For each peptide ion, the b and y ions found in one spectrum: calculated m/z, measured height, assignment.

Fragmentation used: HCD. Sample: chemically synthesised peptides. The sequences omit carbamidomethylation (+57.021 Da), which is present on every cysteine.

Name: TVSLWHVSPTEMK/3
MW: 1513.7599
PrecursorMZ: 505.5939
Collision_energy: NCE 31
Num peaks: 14
147.113 56 y1
201.123 100 b2
278.153 87 y2
407.196 11 y3
464.731 38 y8++
508.244 8 y4
557.771 27 y9++
605.296 22 y5
657.829 95 y11++
692.328 70 y6
707.363 8 y12++
791.397 33 y7
928.456 35 y8
1114.535 10 y9

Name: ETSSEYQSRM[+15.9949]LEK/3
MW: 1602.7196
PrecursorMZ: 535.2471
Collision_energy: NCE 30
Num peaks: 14
147.113 21 y1
231.098 4 b2
276.155 4 y2
390.208 9 y6++
454.237 12 y7++
535.769 100 y8++
536.275 36 y4
600.290 51 y9++
643.806 75 y10++
687.322 85 y11++
737.846 11 y12++
779.408 6 y6
907.467 6 y7
1070.530 2 y8

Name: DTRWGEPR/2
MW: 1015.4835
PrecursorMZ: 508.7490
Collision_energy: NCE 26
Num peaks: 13
175.119 3 y1
217.082 1 b2
272.172 73 y2
373.183 2 b3
400.712 1 y6++
401.214 1 y3
451.236 100 y7++
458.236 2 y4
559.262 1 b4
616.284 1 b5
644.315 4 y5
745.326 58 b6
842.379 1 b7